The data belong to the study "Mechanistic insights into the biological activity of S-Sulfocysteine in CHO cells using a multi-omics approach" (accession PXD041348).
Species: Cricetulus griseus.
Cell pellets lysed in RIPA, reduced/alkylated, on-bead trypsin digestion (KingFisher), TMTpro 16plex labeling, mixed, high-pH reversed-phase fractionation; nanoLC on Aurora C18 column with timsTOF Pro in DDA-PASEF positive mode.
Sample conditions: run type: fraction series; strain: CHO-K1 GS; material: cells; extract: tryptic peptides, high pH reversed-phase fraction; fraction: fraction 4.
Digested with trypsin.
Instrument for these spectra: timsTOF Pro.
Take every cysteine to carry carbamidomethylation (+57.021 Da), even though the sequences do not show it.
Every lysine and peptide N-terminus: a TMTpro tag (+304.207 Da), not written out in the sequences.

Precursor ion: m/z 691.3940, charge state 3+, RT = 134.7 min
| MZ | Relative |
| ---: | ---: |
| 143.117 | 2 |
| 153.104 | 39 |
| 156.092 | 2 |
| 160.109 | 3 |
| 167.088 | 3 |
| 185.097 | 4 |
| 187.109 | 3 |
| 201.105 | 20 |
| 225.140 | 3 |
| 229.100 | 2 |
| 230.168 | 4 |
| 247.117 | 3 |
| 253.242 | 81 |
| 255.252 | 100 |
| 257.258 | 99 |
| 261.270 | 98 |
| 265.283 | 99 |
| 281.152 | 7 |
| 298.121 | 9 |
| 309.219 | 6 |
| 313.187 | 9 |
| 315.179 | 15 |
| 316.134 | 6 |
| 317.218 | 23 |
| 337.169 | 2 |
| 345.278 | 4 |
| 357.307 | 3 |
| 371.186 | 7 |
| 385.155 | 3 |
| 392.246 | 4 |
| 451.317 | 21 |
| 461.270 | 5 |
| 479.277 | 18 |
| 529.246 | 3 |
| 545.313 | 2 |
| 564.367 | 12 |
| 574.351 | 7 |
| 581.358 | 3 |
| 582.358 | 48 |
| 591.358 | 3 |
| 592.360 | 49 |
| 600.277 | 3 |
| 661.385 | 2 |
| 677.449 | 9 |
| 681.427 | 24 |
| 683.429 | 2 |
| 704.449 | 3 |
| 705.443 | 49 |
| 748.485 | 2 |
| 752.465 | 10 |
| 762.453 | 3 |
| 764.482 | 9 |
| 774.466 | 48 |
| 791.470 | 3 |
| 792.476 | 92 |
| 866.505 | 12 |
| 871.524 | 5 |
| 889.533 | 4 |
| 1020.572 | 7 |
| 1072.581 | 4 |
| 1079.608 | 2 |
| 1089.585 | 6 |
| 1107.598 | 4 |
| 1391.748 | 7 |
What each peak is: 451.317: y1 +K, 582.358: y2 +M, 681.427: y3 +V, 752.465: y4 +A, 866.505: y5 +N, 392.246: b1 +S, 479.277: b2 +S, 592.360: b3 +L, 705.443: b4 +L, 792.476: b5 +S, 889.533: b6 +P, 1020.572: b7 +M, 1107.598: b8 +S, 1391.748: b11 +VNA, 461.270: b2-H2O, 574.351: b3-H2O, 774.466: b5-H2O, 871.524: b6-H2O, 1089.585: b8-H2O, 564.367: a3, 677.449: a4, 764.482: a5, 1079.608: a8, 298.121: SPM-H2O internal, 316.134: SPM internal, 529.246: PMSVN internal, 600.277: PMSVNA internal
Peptide call: SSLLSPMSVNAVMK (confidence 99%)
PTMs: only the fixed ones
Formula: C78[13C]14H160N18[15N]4O26S2
Monoisotopic mass: 2071.1667 Da
Explained intensity: 41%
Bonds covered: 13 of 13
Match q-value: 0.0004
Source protein: T-complex protein 1 subunit delta (Cct4, A0A8C2MDL6)
Termini: one end was not made by the enzyme